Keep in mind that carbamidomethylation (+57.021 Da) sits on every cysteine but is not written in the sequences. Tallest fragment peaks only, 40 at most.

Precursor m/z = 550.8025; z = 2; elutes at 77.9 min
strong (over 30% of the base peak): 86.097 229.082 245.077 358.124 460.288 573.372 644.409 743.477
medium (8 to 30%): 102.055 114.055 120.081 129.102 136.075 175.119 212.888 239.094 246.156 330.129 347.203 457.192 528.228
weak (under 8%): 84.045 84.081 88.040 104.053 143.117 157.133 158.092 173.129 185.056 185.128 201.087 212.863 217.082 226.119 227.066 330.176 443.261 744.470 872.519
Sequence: [Acetyl]-ADEVAILTAR
Confidence: confident, 99%
Modifications: acetylation on the N-terminus | Molecular formula: C47H81N13O17 | Calculated monoisotopic mass: 1099.5873 Da | Error: +2.8 ppm | Share of listed intensity explained: 89% | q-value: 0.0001 | Protein: arginine--tRNA ligase (DPMN_108013, A0A9D4K7R2) | Position in protein: 2-11
Matched peaks:
84.045,immonium E-H2O
86.097,immonium L/I
88.040,immonium D
102.055,immonium E
114.055,b1+
157.133,internal-AI-CO
158.092,y1-NH3+
175.119,y1+
185.128,internal-AI
201.087,a2+
217.082,internal-DE-CO
227.066,internal-DE-H2O
229.082,b2+
245.077,internal-DE
246.156,y2+
330.129,a3+
330.176,y3-NH3+
347.203,y3+
358.124,b3+
443.261,y4-NH3+
457.192,b4+
460.288,y4+
528.228,b5+
573.372,y5+
644.409,y6+
743.477,y7+
872.519,y8+

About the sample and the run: Origin (species): Dreissena polymorpha. Proteins were subjected to digestion with trypsin. Instrument used: Q Exactive HF.